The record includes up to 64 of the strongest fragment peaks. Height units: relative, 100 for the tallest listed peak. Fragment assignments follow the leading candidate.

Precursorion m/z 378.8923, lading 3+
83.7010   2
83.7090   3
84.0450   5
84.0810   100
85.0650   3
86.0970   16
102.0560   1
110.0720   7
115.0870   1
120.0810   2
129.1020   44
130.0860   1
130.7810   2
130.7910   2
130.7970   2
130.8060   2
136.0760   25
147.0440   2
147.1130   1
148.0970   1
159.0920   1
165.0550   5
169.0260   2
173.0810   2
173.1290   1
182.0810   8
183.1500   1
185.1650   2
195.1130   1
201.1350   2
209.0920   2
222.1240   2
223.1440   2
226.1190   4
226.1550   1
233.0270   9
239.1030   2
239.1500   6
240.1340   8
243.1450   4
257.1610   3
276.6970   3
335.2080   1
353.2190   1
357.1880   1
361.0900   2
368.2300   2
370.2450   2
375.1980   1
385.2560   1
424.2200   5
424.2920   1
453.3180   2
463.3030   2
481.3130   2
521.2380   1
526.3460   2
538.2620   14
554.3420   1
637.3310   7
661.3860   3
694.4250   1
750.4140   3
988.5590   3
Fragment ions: [(182.0810, "y1"), (239.1030, "y2"), (424.2200, "y4"), (538.2620, "y5"), (637.3310, "y6"), (750.4140, "y7"), (257.1610, "b2"), (385.2560, "b3"), (521.2380, "y5-17"), (239.1500, "b2-18"), (240.1340, "b2-17"), (120.0810, "b2-18(2+)"), (368.2300, "b3-17"), (481.3130, "b4-17"), (694.4250, "b6-17"), (243.1450, "internal KGG"), (357.1880, "internal NKGG"), (370.2450, "internal QKL"), (84.0450, "Q-17 immonium"), (84.0810, "K-17 immonium"), (86.0970, "L/I immonium"), (136.0760, "Y immonium")]
Assignment: KQKLVNKGGY
Est. probability: 99%
Molecular formula: C51H87N15O14
Source protein: Schlafen family member 5 (SLFN5, Q08AF3)
Location: 475-484
Taxon: Homo sapiens
Precursor neutral mass: 1133.655 Da
Order taken from the database: K1-Q2, K7-G8

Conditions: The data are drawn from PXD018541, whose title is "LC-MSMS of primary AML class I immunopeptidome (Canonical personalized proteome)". The sample analysed here came from Homo sapiens. The study sought tumor-specific antigens for an anti-leukemia vaccine by deep profiling of MHC class I-presented peptides from primary acute myeloid leukemia samples of 19 patients. Immunopeptidomes were searched against personalized canonical proteomes derived from each patient's RNA sequencing. One patient sample was expanded as a xenograft tumor in immunodeficient mice. Sample conditions: material: leukemic blasts; clinical group: acute myeloid leukemia; extract: MHC class I peptides. No protease was added before measurement. Note that the instrument was Q Exactive HF.